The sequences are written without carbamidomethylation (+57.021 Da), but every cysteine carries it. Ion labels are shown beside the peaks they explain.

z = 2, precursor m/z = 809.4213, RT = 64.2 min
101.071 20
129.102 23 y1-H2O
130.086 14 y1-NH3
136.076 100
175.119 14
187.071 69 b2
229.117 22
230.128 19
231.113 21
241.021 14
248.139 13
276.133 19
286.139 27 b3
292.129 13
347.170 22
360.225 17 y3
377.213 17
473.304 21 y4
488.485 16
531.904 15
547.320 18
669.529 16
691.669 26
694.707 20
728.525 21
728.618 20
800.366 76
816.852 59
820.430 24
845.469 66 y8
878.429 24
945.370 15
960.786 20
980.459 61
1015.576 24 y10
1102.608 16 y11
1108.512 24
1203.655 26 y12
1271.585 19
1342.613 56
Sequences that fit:
#1 GEVETSGIGDSILNVK (confidence 99%)
Molecular formula: C68H116N18O27; Theoretical neutral mass: 1616.8257 Da; Backbone bonds with an ion: 8 of 15; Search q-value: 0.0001; From protein: Zinc finger CCCH domain-containing protein 11A (Zc3h11a, Q6NZF1); Position in protein: 602-617; Taxon: Mus musculus; Precursor neutral mass: 1616.828 Da; Stretches of unproven order: G1-E2, G7-I8, G9-I12, N14-K16
Looks chimeric with: QFAYQCSWGLTTR, 2+, precursor 809.38. Ions: y1 175.12, b2 276.13, b3 347.17, y3 377.21, y5 547.32, y7 820.43, y8 980.46, y9 1108.51, y10 1271.59, y11 1342.61

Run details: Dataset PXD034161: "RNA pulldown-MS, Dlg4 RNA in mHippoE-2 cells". Species of origin: Mus musculus. The sample: strain: mHippoE-2; material: hippocampal cell line lysate; extract: RNA pulldown, streptavidin-agarose, biotin elution. The digest was prepared with trypsin. Spectra from Q Exactive HF.